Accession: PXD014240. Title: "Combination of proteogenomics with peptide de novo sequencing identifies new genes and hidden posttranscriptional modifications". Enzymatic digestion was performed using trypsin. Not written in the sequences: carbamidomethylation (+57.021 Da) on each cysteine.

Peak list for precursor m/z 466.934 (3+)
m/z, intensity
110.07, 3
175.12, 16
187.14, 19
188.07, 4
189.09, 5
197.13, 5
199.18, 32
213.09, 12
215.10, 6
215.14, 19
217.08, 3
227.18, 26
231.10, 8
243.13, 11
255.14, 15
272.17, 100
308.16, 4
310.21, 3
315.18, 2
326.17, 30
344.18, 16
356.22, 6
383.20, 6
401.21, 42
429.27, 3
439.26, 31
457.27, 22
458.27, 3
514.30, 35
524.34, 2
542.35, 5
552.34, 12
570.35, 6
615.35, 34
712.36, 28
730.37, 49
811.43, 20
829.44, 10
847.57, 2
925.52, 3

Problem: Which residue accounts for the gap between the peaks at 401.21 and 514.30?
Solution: gap=113.09; residue=leucine or isoleucine (L/I); residue mass=113.08

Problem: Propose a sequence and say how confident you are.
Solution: ILETIVDTIEPR
P(correct): 0.99

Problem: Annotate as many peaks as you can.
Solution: 175.12 = y1, 187.14 = int. TI-CO, 189.09 = int. DT-CO, 197.13 = int. TI-H2O, 199.18 = a2, 213.09 = int. ET-H2O, 215.10 = int. VD, 215.14 = int. TI, 217.08 = int. DT, 227.18 = b2, 231.10 = int. ET, 243.13 = int. LE, 255.14 = y2-NH3, 272.17 = y2, 326.17 = int. LET-H2O, 344.18 = int. LET, 356.22 = b3, 383.20 = y3-H2O, 401.21 = y3, 429.27 = a4, 439.26 = b4-H2O, 457.27 = b4, 514.30 = y4, 542.35 = a5, 552.34 = b5-H2O, 570.35 = b5, 615.35 = y5, 712.36 = y6-H2O, 730.37 = y6, 811.43 = y7-H2O, 829.44 = y7

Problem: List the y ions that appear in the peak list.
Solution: y1, y2, y3, y4, y5, y6 and y7.

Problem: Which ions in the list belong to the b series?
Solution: b2, b3, b4 and b5.

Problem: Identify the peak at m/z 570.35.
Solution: Ion: b5. m/z: 570.35. Corresponds to the first 5 residues (ILETI), charge 1+.